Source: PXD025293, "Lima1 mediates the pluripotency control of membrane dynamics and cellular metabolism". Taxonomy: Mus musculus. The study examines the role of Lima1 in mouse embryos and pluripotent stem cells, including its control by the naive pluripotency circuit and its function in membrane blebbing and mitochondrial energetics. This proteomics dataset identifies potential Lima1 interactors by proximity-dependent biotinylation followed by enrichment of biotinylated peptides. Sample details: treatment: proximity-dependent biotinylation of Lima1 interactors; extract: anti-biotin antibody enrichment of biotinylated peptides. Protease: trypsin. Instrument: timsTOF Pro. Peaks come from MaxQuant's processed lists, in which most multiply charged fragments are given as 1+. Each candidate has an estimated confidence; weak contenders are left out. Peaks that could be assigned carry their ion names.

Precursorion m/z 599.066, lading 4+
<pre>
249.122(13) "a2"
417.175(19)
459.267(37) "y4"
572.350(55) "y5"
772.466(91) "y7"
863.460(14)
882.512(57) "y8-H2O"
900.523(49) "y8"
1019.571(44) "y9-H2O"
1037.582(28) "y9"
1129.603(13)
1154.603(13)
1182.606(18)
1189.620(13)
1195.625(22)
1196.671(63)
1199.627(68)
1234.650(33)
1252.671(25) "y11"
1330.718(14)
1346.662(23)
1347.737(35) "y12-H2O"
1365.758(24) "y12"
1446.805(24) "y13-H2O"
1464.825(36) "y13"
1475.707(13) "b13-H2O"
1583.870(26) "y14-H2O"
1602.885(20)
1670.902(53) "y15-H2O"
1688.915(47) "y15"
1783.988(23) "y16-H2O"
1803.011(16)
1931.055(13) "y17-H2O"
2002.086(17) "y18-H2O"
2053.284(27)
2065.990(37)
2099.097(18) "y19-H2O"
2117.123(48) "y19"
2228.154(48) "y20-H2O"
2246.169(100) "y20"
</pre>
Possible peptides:
  FEN(-nh3)AFLSHVISQHQSLLGNIR, probability 65%
  something else, probability 35%
Measured neutral mass: 2392.235 Da